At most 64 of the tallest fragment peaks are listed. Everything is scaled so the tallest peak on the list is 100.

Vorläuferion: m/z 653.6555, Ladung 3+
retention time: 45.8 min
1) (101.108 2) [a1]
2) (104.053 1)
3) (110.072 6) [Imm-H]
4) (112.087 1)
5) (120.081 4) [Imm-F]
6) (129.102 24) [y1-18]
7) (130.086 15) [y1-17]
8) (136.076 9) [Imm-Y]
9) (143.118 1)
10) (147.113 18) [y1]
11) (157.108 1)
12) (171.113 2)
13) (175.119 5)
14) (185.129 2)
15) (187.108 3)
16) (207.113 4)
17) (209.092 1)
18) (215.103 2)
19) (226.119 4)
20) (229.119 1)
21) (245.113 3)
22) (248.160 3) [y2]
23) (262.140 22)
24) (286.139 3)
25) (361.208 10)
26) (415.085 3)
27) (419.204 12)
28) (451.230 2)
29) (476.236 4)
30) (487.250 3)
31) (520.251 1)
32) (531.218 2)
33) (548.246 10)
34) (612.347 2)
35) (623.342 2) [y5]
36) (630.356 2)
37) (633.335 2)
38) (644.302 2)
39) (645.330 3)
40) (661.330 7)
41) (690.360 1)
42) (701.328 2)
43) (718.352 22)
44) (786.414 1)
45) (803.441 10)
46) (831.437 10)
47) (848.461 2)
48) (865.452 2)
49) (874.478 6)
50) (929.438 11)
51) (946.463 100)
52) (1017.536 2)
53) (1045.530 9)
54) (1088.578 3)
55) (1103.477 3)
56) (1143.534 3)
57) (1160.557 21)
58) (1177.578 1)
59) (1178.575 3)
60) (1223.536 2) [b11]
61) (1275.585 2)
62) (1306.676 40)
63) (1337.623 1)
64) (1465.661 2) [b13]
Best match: KAYGTTDDFSHIEFVTK 90%
Modifications: none | Elemental formula: C89H131N21O29 | Calculated mass: 1957.9422 Da | Intensity explained: 19% | Cleavages seen: 5 of 16 | Observed mass: 1957.945 Da | Order taken from the database: K1-H11, F14-V15
Another precursor seems to contribute: RFDELGLDVDK, charge 2, m/z 653.84; its peaks: y2 262.140, y3 361.208, b3 419.204, y4 476.236, b4 548.246, b5 661.330, b6 718.352, b7 831.437, b8 946.463, b9 1045.530, b10 1160.557

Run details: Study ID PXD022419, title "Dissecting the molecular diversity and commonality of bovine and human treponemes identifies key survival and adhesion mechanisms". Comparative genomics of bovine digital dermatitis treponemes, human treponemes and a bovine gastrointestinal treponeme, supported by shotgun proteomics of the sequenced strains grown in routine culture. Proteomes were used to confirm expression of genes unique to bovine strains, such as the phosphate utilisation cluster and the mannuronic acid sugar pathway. The sample: organism: Treponema phagedenis; material: cell pellet. Digestion was done with trypsin. Source instrument: Q Exactive.